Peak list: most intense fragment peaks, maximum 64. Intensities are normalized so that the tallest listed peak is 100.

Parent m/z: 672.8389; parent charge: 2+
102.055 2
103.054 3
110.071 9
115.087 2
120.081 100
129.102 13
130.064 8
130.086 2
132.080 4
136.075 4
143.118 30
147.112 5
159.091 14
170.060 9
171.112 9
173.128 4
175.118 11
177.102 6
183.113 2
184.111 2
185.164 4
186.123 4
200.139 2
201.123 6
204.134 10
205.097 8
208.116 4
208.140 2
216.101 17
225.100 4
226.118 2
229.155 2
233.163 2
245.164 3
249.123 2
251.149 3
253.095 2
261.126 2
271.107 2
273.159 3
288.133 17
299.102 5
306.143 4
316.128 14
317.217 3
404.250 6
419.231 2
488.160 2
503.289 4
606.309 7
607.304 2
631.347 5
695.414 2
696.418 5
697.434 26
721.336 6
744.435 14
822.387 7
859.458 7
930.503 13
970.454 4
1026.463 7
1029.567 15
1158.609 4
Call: WEVADLQSQLR (90%)
Mods: none; Theoretical neutral mass: 1343.6834 Da; Precursor error: -14.9 ppm; Backbone bonds with an ion: 8 of 10; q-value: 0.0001; Source protein: Ubiquinol-cytochrome c reductase core protein 2 (UQCRC2, A0ABI7YQ76); Position in protein: 149-159; Taxon: Felis catus; Precursor neutral mass: 1343.663 Da; Stretches of unproven order: S8-L10
Fragment annotation: 175.118 -> y1; 503.289 -> y4; 631.347 -> y5; 744.435 -> y6; 859.458 -> y7; 930.503 -> y8; 1029.567 -> y9; 1158.609 -> y10; 316.128 -> b2; 288.133 -> a2; 102.055 -> imm(E); 159.091 -> imm(W)
Probable second peptide in the scan: GIFGFTDSDSIGK, charge 2, m/z 672.32; its peaks: 147.112 -> y1; 171.112 -> b2; 204.134 -> y2; 317.217 -> y3; 404.250 -> y4; 606.309 -> y6; 721.336 -> y7; 822.387 -> y8

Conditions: Species: Felis catus. Sample conditions: material: brain tissue; health: healthy. Proteins were proteolysed with trypsin. The instrument in this experiment was Q Exactive HF; ions were fragmented by HCD.